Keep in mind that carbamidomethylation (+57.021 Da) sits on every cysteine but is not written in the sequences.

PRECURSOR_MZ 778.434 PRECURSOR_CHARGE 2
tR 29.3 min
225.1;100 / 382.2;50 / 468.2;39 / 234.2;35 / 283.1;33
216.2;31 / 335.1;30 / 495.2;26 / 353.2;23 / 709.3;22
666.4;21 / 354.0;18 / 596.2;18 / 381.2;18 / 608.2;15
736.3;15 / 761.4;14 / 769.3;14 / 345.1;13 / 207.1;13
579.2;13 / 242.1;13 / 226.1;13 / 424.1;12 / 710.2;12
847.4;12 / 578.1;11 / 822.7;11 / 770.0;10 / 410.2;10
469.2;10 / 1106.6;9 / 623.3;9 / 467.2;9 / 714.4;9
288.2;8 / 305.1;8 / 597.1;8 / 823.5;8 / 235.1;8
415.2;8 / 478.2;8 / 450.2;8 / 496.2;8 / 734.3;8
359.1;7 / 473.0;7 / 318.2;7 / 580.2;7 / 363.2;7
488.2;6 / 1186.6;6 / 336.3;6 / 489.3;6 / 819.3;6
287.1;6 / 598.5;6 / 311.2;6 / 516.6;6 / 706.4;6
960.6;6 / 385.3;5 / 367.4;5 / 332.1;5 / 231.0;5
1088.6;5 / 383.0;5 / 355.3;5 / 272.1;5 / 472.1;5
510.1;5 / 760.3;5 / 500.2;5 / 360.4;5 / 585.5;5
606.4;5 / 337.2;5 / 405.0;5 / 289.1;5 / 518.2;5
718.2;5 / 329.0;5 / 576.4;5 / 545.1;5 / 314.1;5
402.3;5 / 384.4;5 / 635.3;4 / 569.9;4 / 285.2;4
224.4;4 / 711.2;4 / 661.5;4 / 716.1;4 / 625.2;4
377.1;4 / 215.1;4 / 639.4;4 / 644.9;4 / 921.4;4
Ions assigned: 234.2: y2 +SK; 381.2: y3 +F; 468.2: y4 +S; 596.2: y5 +Q; 709.3: y6 +I; 1106.6: y10; 666.4: y12++ +KP; 225.1: b2 +HS; 353.2: b3 +K; 635.3: b6 +PGQ; 734.3: b7 +V; 847.4: b8 +I; 960.6: b9 +I; 216.2: y2-H2O; 363.2: y3-H2O; 579.2: y5-NH3; 1186.6: y11-NH3; 207.1: b2-H2O; 335.1: b3-H2O; 769.3: parent-H2O++; 469.2: y4 isotope; 597.1: y5 isotope; 710.2: y6 isotope
Leading candidate: HSKPGQVIIQSFSK
Posterior probability: 99%
PTMs: none
Chemical formula: C70H114N20O20
Protein's organism: Bacillus subtilis
Order not shown by the fragments: H1-S2, G5-Q6, S13-K14

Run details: Sample origin: Bacillus subtilis subsp. subtilis NCIB 3610 = ATCC 6051 = DSM 10. Sample details: strain: NCIB 3610; material: pellicle biofilm cells; time: 28 h. Proteins were cut into peptides with trypsin. Peptides were fragmented with HCD. Expect fragment mass errors of up to 0.5 m/z.